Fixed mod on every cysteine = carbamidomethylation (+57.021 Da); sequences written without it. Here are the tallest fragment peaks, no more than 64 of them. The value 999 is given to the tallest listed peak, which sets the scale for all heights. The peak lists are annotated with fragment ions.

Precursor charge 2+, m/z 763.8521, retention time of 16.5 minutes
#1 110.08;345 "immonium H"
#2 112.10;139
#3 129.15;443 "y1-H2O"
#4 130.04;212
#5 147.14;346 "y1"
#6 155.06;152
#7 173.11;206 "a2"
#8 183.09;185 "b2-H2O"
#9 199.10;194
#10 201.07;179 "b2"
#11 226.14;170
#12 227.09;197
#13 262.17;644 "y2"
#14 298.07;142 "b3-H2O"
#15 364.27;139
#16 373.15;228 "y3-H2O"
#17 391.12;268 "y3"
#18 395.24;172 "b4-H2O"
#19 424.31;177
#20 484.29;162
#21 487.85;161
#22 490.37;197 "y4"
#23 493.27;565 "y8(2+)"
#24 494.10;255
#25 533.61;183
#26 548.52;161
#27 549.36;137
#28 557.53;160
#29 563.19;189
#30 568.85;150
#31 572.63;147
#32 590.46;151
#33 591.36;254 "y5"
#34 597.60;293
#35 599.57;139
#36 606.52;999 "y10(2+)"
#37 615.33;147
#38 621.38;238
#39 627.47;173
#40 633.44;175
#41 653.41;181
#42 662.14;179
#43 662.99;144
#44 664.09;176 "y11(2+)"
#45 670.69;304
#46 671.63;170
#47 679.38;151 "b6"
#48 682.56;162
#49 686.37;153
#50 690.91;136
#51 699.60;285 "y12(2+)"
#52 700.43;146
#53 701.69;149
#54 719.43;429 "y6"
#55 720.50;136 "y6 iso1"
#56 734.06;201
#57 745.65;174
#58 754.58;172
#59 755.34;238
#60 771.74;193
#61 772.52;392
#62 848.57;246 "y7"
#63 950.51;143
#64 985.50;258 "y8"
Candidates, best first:
1. EADPEHEKTVEDK, confident
Chemical formula: C63H99N17O27; Error: +0.0 ppm; Explained intensity: 47%; Protein match: Calpastatin (Cast, P51125); Organism: Mus musculus

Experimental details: Species sampled: Mus musculus. The study asks how the C-terminal domain of the transcriptional coactivator PGC-1α binds RNA and assembles protein complexes in muscle cells. Recombinant His-tagged PGC-1α CTD was used to pull down interacting proteins from C2C12 myotube nuclear extracts, with or without RNase treatment, against no-bait controls; TMT proteomics was also performed. Cleavage enzyme: trypsin. Fragment m/z values are accurate only to about 0.5.